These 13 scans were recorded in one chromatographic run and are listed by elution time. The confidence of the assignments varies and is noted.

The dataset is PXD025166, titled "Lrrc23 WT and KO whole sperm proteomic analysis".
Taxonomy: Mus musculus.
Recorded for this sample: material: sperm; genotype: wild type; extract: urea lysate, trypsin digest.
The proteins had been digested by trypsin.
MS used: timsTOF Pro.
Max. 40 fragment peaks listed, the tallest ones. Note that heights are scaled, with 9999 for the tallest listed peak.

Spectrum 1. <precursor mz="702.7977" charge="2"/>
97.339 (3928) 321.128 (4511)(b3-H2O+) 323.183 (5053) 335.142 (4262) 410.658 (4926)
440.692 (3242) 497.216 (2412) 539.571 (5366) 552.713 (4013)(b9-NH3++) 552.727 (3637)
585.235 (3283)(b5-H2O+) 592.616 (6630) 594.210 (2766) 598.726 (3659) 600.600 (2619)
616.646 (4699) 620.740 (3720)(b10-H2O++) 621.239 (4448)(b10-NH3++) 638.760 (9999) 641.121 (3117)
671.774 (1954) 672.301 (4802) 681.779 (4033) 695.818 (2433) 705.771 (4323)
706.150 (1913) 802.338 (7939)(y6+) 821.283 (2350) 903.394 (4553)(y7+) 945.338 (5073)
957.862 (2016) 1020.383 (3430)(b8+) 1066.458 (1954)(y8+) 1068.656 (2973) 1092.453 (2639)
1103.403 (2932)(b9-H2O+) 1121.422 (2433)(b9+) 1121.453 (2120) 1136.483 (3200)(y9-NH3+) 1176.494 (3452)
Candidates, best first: {"HNSYTC[Carbamidomethyl]E[Carbamidomethyl]ATHK": "70%"}

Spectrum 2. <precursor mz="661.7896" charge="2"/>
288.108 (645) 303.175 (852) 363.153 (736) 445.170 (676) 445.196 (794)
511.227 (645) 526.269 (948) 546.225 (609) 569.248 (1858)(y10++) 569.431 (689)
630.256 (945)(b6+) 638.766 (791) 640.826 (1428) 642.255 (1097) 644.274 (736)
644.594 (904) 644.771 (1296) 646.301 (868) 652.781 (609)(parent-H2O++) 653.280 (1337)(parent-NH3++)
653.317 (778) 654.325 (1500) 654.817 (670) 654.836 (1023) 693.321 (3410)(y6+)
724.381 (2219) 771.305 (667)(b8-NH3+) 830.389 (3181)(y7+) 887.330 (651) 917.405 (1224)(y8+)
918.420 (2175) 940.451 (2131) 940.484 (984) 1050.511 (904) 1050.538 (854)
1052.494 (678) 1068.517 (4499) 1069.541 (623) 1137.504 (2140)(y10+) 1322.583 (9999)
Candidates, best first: {"GQGYSHGTC[Carbamidomethyl]VEK": "80%"}

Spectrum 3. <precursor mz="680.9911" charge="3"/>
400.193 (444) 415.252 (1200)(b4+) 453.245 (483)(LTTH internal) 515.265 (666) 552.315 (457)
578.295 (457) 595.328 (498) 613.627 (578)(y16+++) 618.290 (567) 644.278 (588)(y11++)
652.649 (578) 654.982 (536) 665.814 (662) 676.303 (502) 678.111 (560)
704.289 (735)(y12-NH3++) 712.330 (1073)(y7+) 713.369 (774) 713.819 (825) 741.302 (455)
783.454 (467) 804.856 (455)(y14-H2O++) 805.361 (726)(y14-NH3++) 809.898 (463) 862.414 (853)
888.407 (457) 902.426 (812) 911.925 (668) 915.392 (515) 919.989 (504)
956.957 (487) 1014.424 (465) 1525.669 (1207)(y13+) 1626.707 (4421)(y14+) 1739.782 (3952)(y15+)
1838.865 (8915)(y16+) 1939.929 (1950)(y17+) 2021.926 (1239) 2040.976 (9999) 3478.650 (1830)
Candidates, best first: {"TTVLTTHHHWDHAGGNEK": "80%"}

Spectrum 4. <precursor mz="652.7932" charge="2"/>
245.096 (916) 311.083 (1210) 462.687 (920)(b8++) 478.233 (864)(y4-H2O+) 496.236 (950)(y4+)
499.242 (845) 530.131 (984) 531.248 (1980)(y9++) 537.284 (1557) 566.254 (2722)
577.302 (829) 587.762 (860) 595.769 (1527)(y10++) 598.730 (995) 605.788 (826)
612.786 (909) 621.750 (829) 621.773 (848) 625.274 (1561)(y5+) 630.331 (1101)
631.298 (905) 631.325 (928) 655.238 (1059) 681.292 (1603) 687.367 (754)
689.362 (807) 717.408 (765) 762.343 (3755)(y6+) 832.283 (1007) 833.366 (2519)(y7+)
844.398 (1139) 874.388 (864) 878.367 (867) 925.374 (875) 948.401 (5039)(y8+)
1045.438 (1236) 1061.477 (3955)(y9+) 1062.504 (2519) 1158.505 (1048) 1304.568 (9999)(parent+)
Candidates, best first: {"[Carbamidomethyl]-GEIDAHEDSFK": "85%"}
Backbone bonds with an ion: 8 of 10
Source protein: Spectrin alpha chain, non-erythrocytic 1 (Sptan1, P16546)
Location: 408-418

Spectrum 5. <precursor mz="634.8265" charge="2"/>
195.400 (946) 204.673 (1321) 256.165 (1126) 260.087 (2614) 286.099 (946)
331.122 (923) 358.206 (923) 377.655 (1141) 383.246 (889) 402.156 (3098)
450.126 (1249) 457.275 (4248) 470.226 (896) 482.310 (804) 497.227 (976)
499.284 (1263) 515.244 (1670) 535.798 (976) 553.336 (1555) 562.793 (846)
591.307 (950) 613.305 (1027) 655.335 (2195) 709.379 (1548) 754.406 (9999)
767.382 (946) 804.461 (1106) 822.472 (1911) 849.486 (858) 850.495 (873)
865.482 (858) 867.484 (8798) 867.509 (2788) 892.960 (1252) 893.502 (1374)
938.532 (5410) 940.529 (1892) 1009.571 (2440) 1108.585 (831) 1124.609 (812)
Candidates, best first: no confident match

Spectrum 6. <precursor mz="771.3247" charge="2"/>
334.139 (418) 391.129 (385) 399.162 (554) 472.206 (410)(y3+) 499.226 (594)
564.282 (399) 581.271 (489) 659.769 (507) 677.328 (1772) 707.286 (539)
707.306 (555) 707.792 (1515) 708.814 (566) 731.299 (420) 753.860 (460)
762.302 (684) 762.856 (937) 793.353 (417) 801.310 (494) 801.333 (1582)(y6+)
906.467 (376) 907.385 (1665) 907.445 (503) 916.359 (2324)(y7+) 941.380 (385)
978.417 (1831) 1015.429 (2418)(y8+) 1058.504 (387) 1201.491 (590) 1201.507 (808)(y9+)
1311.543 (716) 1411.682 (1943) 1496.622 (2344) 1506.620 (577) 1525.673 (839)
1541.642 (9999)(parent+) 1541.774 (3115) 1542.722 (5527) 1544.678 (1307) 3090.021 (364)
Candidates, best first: {"[Carbamidomethyl]-APDWVDAEEC[Carbamidomethyl]HR": "70%"}

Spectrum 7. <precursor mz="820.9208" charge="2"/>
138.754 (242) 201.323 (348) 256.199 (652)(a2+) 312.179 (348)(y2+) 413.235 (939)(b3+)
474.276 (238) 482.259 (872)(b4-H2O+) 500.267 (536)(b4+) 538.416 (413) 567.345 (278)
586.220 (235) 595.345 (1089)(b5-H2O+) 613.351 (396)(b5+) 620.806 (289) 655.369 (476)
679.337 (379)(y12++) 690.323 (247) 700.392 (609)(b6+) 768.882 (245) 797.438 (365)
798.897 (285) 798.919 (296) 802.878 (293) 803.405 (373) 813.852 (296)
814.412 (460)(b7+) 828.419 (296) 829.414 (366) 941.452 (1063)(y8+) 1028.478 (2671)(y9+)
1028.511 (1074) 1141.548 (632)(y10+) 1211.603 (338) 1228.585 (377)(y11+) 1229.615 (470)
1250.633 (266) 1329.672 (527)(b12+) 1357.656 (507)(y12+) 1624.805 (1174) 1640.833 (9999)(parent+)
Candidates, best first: {"[Carbamidomethyl]-LLESISNSSNNIHR": "40%"}

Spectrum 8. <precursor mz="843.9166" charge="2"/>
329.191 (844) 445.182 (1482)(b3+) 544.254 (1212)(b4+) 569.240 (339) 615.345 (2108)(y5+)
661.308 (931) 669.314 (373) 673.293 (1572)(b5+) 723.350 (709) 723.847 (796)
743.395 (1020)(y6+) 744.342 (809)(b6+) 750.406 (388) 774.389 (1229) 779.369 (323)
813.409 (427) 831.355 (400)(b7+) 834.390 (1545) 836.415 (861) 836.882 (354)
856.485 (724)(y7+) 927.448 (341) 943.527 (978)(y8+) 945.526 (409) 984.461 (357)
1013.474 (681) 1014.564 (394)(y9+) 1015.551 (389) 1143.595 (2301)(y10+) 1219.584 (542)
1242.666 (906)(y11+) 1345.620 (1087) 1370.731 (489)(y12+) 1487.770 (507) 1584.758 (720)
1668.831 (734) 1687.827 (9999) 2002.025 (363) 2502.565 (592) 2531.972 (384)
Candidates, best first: {"[Carbamidomethyl]-MQQVEASLQPETLR": "40%"}

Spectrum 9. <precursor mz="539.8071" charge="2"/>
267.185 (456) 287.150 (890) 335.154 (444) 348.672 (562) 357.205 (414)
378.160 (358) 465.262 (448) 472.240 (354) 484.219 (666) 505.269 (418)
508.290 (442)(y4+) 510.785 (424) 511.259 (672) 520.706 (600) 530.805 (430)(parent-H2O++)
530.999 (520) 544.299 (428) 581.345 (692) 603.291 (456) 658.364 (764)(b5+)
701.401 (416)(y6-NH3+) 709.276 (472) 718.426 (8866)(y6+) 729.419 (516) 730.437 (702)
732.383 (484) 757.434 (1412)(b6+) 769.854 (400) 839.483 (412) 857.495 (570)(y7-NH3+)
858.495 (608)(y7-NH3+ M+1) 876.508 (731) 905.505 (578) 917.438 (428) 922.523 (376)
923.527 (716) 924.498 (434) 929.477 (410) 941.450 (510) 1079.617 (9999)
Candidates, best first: {"[Carbamidomethyl]-FRPISVFR": "70%"}

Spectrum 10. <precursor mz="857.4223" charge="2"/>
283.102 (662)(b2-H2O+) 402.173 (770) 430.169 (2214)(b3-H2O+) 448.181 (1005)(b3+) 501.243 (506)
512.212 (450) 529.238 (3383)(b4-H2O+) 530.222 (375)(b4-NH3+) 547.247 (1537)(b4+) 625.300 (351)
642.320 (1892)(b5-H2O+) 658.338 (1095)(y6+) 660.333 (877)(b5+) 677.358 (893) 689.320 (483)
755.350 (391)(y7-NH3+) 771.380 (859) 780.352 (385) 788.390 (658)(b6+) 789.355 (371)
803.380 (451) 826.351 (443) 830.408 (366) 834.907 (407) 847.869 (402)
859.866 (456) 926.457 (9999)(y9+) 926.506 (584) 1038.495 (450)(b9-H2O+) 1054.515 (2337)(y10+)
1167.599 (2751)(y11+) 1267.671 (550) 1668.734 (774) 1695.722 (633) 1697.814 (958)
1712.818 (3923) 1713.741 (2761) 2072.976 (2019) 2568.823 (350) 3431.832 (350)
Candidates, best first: {"E[Carbamidomethyl]NFVLQPGNPDEAVK": "25%", "[Carbamidomethyl]-ENFVLQPGNPDEAVK": "5%"}
Same sequence; the site is what is uncertain.

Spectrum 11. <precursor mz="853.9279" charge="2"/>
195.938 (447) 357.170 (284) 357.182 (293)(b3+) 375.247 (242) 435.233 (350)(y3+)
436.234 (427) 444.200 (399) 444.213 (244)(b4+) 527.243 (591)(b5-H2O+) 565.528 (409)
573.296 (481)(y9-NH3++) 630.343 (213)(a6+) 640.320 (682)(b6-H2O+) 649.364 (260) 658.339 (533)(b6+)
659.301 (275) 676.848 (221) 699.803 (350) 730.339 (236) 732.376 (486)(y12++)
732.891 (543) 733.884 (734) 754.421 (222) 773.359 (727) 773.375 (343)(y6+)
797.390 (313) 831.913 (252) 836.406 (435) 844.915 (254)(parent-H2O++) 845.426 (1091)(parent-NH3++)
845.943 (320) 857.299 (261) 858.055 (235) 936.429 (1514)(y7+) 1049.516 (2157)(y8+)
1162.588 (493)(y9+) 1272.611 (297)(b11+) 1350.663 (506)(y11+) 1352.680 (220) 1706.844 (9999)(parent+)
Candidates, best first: {"[Carbamidomethyl]-GELSTLLYNSHPYR": "70%", "GE[Carbamidomethyl]LSTLLYNSHPYR": "5%"}
Same sequence; the site is what is uncertain.

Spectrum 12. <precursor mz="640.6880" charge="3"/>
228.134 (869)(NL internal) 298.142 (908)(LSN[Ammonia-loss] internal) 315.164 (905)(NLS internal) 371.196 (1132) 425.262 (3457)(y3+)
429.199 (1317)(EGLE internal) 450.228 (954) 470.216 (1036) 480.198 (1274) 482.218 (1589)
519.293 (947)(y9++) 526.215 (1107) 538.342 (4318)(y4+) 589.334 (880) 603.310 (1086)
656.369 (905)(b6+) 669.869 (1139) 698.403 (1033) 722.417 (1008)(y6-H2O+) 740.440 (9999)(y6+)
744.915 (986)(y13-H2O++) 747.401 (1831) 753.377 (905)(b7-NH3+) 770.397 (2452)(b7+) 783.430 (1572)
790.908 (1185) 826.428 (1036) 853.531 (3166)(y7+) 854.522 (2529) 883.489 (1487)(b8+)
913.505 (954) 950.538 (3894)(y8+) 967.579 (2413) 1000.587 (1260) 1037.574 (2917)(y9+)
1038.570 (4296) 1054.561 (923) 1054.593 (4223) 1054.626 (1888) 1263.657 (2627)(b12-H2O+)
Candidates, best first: {"KVEGLENLSN[Ammonia-loss]LTTLHLR": "70%"}

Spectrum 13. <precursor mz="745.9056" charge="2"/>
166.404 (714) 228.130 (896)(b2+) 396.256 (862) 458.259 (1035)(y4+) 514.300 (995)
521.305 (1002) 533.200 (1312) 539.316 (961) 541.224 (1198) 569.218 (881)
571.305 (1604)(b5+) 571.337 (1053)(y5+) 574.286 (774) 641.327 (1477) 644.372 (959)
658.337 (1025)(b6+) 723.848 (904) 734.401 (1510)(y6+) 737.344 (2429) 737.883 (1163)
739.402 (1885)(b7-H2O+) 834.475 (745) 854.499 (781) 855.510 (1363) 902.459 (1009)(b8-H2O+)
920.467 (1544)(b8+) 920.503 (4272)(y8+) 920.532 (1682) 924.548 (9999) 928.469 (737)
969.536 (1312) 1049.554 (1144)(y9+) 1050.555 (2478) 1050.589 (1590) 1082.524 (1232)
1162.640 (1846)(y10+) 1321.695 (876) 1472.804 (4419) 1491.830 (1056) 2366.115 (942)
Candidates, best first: {"[Carbamidomethyl]-LGTLESVYIVDPK": "75%"}